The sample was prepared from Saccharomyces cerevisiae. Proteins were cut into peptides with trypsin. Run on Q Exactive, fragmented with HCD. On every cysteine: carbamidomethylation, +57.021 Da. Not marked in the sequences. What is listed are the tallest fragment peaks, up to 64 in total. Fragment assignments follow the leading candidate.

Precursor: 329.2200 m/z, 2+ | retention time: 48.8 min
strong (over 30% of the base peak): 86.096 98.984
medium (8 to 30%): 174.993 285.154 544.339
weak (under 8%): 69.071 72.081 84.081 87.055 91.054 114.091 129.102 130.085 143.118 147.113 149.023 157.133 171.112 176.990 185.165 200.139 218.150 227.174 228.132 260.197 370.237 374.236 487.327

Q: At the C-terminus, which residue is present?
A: That is lysine (K).

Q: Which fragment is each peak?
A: 147.113 -> y1 +K, 260.197 -> y2 +I, 487.327 -> y5 +GGL, 544.339 -> y6 +G, 171.112 -> b2 +LG, 228.132 -> b3 +G, 285.154 -> b4 +G, 129.102 -> y1-H2O, 130.085 -> y1-NH3, 143.118 -> a2, 200.139 -> a3, 227.174 -> int. LI, 84.081 -> imm. K-NH3, 86.096 -> imm. L/I

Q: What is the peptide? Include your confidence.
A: LGGGLIK [high, 99%]

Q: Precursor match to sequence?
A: Expected m/z 329.2183; deviation +5.1 ppm.

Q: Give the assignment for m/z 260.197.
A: That's y2 at m/z 260.197, in other words the last 2 residues (IK), charge 1+.

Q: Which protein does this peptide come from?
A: Deoxyhypusine synthase (DYS1, P38791), residues 302 to 308.

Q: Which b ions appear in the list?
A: b2, b3 and b4.